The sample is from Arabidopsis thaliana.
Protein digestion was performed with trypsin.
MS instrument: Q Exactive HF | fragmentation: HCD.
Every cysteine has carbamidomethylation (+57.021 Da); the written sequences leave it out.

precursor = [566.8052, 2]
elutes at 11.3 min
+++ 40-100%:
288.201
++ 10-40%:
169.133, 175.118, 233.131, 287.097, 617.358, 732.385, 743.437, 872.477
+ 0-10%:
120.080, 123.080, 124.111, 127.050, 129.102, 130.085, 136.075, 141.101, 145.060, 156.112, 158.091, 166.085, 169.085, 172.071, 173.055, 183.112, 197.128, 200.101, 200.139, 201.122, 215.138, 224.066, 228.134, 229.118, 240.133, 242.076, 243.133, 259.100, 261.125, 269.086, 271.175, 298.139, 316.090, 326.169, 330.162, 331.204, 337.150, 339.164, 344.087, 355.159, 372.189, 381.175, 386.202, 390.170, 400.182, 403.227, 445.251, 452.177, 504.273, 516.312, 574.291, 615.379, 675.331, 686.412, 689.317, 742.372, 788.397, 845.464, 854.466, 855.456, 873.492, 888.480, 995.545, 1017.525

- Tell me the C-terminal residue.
  Arginine (R)

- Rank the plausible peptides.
  * M(ox)LEGAVLDIR (0.99)

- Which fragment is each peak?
  y1-NH3 (158.091); y1 (175.118); b2-CH4SO (197.128); internal LD-CO (201.122); internal LE-CO (215.138); internal GAV (228.134); internal LD (229.118); a2 (233.131); internal LE (243.133); b2 (261.125); y2-NH3 (271.175); y2 (288.201); b3-CH4SO (326.169); y3-NH3 (386.202); b3 (390.170); y3 (403.227); y4 (516.312); y5 (615.379); y6 (686.412); y7 (743.437); y8-H2O (854.466); y8-NH3 (855.456); y8 (872.477)

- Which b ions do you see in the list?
  b2 and b3.

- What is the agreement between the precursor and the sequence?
  Error in ppm: 0.0 (calculated m/z 566.8052).

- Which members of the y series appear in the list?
  y1, y2, y3, y4, y5, y6, y7 and y8.

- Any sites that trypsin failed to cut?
  No site was missed.